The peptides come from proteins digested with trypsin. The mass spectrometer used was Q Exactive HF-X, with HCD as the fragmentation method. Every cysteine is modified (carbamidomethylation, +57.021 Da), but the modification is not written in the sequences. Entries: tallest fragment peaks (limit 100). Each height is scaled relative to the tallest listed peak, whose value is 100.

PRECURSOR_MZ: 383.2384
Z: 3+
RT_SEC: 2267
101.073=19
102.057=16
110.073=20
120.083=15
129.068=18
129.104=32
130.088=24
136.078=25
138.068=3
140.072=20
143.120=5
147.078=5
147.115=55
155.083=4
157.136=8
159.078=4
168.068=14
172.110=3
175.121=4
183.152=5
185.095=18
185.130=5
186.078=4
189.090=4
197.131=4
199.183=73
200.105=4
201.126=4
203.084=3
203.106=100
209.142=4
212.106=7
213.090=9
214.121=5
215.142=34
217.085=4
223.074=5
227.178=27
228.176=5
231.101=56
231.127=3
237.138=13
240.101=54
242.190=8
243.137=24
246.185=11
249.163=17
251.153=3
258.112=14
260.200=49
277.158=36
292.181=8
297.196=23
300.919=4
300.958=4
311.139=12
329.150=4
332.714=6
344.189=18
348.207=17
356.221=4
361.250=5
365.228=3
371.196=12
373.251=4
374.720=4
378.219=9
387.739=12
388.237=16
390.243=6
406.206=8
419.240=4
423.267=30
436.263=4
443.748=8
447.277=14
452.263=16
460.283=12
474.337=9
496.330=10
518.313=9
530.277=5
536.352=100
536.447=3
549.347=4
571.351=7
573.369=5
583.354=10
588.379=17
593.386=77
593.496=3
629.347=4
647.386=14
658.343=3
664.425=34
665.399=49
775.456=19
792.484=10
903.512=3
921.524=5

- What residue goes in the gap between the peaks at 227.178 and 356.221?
  Observed 129.043, residue mass 129.043, matched to glutamate (E).

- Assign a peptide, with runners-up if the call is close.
  ILEQAPLHVK
How sure: very high, 99%

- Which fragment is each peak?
  147.115 [y1], 246.185 [y2], 496.330 [y4], 593.386 [y5], 297.196 [y5²⁺], 664.425 [y6], 332.714 [y6²⁺], 792.484 [y7], 921.524 [y8], 227.178 [b2], 356.221 [b3], 129.104 [y1-H2O], 130.088 [y1-NH3], 775.456 [y7-NH3], 903.512 [y8-H2O], 452.263 [y8-H2O²⁺], 199.183 [a2], 311.139 [int(EQA-H2O)], 329.150 [int(EQA)], 348.207 [int(PLH)], 371.196 [int(LEQ)], 447.277 [int(PLHV)], 101.073 [imm. Q], 102.057 [imm. E], 110.073 [imm. H]

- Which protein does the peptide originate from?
  ATP-dependent helicase (CNY62_12670, A0A291C135, Brochothrix thermosphacta), residues 407 to 416; it is shared, with other genes numbering 1.

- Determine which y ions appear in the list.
  y1, y2, y4, y5, y6, y7 and y8.

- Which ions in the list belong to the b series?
  b2 and b3.